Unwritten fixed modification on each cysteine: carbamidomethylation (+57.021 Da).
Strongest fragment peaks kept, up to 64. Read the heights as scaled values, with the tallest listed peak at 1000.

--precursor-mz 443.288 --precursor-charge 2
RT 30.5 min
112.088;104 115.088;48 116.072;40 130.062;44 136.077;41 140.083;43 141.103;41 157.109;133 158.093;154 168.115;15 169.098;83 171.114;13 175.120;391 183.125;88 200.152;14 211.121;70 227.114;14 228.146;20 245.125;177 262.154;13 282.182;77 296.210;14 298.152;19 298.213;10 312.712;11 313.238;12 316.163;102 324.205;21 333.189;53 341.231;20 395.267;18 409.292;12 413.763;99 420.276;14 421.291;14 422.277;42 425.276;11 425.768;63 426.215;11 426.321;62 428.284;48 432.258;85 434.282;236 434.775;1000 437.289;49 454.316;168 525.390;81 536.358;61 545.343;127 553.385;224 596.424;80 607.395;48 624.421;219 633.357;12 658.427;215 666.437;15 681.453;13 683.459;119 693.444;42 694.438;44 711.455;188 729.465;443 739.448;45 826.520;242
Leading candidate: RALIVASR
Confidence: very high
Elemental formula: C38H72N14O10; Intensity explained: 79%; From protein: Snurportin-1 (SNUPN, O95149); Residues: 129-136; Stretches of unproven order: none
Ions assigned: 112.09 is immonium R-NH3, 157.11 is y1-H2O, 158.09 is y1-NH3, 171.11 is internal VA, 175.12 is y1, 200.15 is a2, 211.12 is b2-NH3, 228.15 is b2, 245.13 is y2-NH3, 262.15 is y2, 298.21 is internal ALI, 312.71 is b6 2+, 313.24 is a3, 316.16 is y3-NH3, 324.21 is b3-NH3, 333.19 is y3, 341.23 is b3, 426.32 is a4, 432.26 is y4, 434.28 is precursor-H2O 2+, 434.78 is precursor-NH3 2+, 437.29 is b4-NH3, 454.32 is b4, 525.39 is a5, 536.36 is b5-NH3, 545.34 is y5, 553.39 is b5, 596.42 is a6, 607.40 is b6-NH3, 624.42 is b6, 658.43 is y6, 683.46 is a7, 693.44 is b7-H2O, 711.46 is b7, 729.47 is y7

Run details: The sample analysed here came from Homo sapiens. Enzyme: trypsin. Ion dissociation was performed by HCD.